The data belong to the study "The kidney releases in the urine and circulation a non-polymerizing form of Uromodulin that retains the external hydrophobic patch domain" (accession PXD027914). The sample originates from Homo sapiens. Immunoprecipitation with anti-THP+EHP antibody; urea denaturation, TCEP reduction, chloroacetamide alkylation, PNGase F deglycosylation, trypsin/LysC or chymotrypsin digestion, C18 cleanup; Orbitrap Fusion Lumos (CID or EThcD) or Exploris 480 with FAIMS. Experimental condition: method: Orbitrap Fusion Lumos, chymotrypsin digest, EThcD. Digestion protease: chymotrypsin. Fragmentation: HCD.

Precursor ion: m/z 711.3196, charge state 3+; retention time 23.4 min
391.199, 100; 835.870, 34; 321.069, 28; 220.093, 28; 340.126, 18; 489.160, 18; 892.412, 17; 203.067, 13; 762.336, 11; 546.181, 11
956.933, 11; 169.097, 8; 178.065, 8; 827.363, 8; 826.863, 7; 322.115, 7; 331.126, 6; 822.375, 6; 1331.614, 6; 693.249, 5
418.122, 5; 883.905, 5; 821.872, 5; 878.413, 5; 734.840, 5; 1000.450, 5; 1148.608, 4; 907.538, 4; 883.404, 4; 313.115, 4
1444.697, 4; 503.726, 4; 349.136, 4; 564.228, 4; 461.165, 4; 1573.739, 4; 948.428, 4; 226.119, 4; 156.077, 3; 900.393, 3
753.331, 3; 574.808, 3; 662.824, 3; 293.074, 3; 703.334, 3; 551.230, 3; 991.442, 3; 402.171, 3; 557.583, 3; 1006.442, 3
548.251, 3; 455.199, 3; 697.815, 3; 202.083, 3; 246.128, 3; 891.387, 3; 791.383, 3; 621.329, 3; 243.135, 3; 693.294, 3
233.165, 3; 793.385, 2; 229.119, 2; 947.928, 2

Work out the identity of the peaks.
ion	m/z
b14²⁺	835.87
y2	220.09
b3	340.13
b15²⁺	892.41
b2	203.07
b13²⁺	762.34
b16²⁺	956.93
b14-NH3²⁺	827.36
b14-H2O²⁺	826.86
b3-H2O	322.12
y3-H2O	331.13
b15-NH3²⁺	883.91
b17²⁺	1000.45
b15-H2O²⁺	883.40
y3	349.14
b16-NH3²⁺	948.43
b13-H2O²⁺	753.33
b17-H2O²⁺	991.44
b12²⁺	697.82
y2-H2O	202.08
b7	793.39
b16-H2O²⁺	947.93

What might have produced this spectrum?
- SDHPEKVNKDDEEFIESN: 99%

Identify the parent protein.
Ceruloplasmin (CP, P00450), residues 939 to 956.

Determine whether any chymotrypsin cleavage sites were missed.
The peptide has 1, after F14.